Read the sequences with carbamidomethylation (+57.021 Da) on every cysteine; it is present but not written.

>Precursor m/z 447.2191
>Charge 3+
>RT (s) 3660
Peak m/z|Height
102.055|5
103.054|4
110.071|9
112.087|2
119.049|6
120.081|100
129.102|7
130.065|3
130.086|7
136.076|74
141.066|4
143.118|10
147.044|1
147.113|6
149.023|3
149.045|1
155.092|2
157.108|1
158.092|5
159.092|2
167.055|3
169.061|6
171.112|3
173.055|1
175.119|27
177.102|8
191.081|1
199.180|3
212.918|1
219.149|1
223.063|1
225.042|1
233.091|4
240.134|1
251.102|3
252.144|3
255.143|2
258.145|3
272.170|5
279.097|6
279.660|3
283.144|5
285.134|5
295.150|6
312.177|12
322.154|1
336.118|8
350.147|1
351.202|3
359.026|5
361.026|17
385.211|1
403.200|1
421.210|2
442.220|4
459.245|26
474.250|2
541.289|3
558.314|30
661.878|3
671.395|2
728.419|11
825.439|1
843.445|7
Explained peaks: 175.119 y1 +R, 312.177 y2 +H, 459.245 y3 +F, 558.314 y4 +V, 279.660 y4^2, 671.395 y5 +I, 728.419 y6 +G, 843.445 y7 +D, 157.108 y1-H2O, 158.092 y1-NH3, 295.150 y2-NH3, 442.220 y3-NH3, 541.289 y4-NH3, 825.439 y7-H2O, 169.061 b2-H2O, 102.055 a1, 143.118 internal-GI-CO, 171.112 internal-GI, 173.055 internal-DG, 251.102 internal-YD-CO, 279.097 internal-YD, 285.134 internal-FH, 336.118 internal-YDG, 110.071 H immonium, 112.087 R-NH3 immonium, 120.081 F immonium, 136.076 Y immonium
Candidate peptides:
1. EGFYDGIVFHR, 99%
Molecular formula: C63H86N16O17
Error: -0.2 ppm
Intensity explained: 75%
Cleavages seen: 7 of 10
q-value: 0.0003
Protein match: Peptidyl-prolyl cis-trans isomerase (HYPDE_33783, N0B4I2)
Precursor neutral mass: 1338.635 Da
Residues the ladder does not order: E1-Y4

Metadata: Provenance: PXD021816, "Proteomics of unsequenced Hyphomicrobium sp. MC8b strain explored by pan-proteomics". The biological source of the sample is Hyphomicrobium sp. MC8b. Experimental condition: strain: MC8b; material: cells; medium: mineral minimal medium; time: exponential phase; genome: PRJEB40967. Protease: trypsin. The measurements were made on Q Exactive HF.